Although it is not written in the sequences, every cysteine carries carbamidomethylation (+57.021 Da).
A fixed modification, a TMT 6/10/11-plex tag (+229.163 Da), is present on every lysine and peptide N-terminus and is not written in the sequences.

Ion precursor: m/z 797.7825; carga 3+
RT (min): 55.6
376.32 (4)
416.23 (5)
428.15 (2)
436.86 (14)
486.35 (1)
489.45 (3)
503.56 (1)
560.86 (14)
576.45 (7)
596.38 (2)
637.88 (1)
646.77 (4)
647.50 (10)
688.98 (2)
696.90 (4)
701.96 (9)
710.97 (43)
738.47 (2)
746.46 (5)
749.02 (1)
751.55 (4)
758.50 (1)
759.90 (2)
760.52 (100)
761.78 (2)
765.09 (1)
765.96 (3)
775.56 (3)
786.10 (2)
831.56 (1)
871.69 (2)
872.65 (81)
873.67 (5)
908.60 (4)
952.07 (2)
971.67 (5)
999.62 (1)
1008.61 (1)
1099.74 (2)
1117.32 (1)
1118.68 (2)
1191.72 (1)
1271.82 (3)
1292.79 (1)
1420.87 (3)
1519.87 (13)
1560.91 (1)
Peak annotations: 376.32 = y1; 489.45 = y2; 576.45 = y3; 647.50 = y4; 775.56 = y5; 872.65 = y6; 436.86 = y6++; 971.67 = y7; 1099.74 = y8; 1271.82 = y10; 1560.91 = y13; 831.56 = b3; 416.23 = b3++; 560.86 = b6++; 1191.72 = b7; 596.38 = b7++; 1292.79 = b8; 646.77 = b8++; 1420.87 = b9; 710.97 = b9++; 1519.87 = b10; 760.52 = b10++; 908.60 = b13++; 701.96 = b9-H2O++; 751.55 = b10-H2O++; 873.67 = y6 isotope
Potential peptides:
#1 KEDSSDATQVPQASLK [confident, 99%]
Formula: C94[13C]12H178N23[15N]3O35 | Calculated mass: 2390.3262 Da | Cleavages seen: 11 of 15 | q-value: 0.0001 | Source protein: Oxidative stress-responsive serine-rich protein 1 (OSER1, Q9NX31) | Protein positions: 163-178 | Protein's organism: Homo sapiens | Neutral mass: 2390.326 Da | Order not fixed by the main ion series: K1-D3, S4-D6

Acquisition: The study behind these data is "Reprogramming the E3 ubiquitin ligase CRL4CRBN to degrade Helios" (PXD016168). The sample derives from Homo sapiens. Experimental condition: run type: fraction series; strain: Jurkat; material: cells; health: T-cell acute lymphoblastic leukemia cell line; time: 4 hours; tmt channels: vehicle (DMSO) x3, ALV1 1 µM, ALV2 1 µM; fraction: 14. Enzymatic digestion was performed using trypsin. MS/MS on Orbitrap Fusion Lumos, fragmentation by CID. Fragment tolerance: 0.5 m/z.